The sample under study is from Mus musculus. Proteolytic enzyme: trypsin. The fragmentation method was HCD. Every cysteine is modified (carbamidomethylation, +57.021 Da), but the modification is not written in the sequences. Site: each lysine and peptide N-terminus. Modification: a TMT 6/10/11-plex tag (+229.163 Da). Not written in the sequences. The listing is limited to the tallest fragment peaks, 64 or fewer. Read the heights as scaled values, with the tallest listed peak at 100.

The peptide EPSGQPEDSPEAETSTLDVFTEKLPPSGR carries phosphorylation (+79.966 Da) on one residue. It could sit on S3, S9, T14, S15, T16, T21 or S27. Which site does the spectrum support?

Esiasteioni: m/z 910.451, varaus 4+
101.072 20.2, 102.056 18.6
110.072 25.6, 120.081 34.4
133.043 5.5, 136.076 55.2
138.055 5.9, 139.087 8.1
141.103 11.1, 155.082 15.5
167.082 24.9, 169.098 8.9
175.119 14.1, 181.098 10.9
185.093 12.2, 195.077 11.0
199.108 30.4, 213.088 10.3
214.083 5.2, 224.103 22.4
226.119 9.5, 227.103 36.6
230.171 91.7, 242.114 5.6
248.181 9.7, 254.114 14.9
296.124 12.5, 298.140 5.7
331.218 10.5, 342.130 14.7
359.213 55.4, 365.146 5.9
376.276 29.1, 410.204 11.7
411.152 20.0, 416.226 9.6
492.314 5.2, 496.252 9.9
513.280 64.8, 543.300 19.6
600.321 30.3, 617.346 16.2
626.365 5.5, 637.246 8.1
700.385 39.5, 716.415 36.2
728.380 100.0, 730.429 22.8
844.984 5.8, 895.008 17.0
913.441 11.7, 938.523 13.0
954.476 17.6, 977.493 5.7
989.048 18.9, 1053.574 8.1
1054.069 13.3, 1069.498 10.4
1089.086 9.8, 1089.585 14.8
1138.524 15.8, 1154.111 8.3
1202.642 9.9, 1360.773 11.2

Assigned site S9: EPSGQPEDS(+79.97)PEAETSTLDVFTEKLPPSGR. The modification must be on S9, not on T14, to fit y16(2+) at 989.048, y17(2+) at 1053.574 and y18(2+) at 1089.086. b3 at 543.300, b4 at 600.321 and b5 at 728.380: consistent with S9, not with S3. The modification must be on S9, not on S15, to fit y15(2+) at 938.523, y16(2+) at 989.048 and y18(2+) at 1089.086.

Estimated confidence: high
Identified fragments:
101.072 → Q immonium
102.056 → E immonium
120.081 → F immonium
167.082 → internal PS-18
175.119 → y1
185.093 → internal PS
199.108 → internal PE-28
224.103 → internal PSG-18
226.119 → internal QP
227.103 → internal PE
230.171 → intact tag
242.114 → internal PSG
298.140 → internal PEA
331.218 → a1
342.130 → internal PED
359.213 → b1
416.226 → y4
492.314 → y7(2+)
496.252 → y5-17
513.280 → y5
543.300 → b3
600.321 → b4
626.365 → y6
700.385 → a5
728.380 → b5
730.429 → y11(2+)
895.008 → y14(2+)
938.523 → y15(2+)
954.476 → b7
989.048 → y16(2+)
1053.574 → y17(2+)
1054.069 → y17(2+) 13C
1069.498 → b8
1089.086 → y18(2+)
1089.585 → y18(2+) 13C
1138.524 → b9-98
1360.773 → y10